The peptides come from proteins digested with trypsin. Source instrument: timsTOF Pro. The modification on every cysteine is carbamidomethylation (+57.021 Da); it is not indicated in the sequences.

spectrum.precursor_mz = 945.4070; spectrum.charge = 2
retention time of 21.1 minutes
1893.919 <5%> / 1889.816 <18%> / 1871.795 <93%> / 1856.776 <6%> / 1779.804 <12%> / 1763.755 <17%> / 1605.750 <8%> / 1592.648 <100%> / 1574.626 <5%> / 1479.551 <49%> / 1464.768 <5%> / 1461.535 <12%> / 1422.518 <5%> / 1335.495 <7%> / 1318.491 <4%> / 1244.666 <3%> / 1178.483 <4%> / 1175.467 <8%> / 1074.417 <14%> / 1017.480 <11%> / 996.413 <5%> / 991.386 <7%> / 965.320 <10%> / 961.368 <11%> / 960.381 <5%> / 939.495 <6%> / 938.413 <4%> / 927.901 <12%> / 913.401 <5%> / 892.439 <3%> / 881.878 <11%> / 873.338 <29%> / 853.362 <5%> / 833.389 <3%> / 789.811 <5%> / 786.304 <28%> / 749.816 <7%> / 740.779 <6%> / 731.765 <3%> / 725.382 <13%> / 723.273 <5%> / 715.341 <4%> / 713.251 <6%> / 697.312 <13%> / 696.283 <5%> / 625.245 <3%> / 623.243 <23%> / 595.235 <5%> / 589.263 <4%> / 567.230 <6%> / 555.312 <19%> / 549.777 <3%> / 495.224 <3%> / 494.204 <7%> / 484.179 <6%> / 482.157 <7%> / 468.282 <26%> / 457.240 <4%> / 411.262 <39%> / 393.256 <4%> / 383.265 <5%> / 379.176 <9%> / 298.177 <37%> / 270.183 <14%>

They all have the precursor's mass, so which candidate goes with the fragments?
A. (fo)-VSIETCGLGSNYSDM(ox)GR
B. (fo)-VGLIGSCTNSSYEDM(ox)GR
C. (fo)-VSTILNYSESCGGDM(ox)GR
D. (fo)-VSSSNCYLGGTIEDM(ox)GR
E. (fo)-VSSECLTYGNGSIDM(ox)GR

Option B.

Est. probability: 0.90
Matched peaks: 270.183 [a3], 298.177 [b3], 379.176 [y3], 383.265 [a4], 393.256 [b4-H2O], 411.262 [b4], 468.282 [b5], 494.204 [y4], 555.312 [b6], 623.243 [y5], 715.341 [b7], 731.765 [y13-NH3²⁺], 786.304 [y6], 853.362 [y15²⁺], 873.338 [y7], 881.878 [y16²⁺], 913.401 [b9-NH3], 960.381 [y8], 1017.480 [b10], 1074.417 [y9], 1175.467 [y10], 1318.491 [y11-NH3], 1335.495 [y11], 1422.518 [y12], 1461.535 [y13-H2O], 1479.551 [y13], 1574.626 [y14-H2O], 1592.648 [y14]